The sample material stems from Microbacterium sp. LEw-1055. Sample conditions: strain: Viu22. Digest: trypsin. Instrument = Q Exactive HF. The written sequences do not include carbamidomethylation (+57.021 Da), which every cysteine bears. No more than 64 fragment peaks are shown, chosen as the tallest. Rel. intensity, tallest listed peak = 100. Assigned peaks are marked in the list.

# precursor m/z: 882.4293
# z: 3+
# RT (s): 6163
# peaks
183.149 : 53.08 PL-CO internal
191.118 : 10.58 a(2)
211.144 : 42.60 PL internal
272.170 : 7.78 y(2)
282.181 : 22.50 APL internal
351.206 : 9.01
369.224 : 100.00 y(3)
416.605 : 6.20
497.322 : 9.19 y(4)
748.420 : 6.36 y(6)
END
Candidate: FAPLASAFGEIECNGFWNHKPPR
Posterior probability: 0.60
Measured neutral mass: 2644.266 Da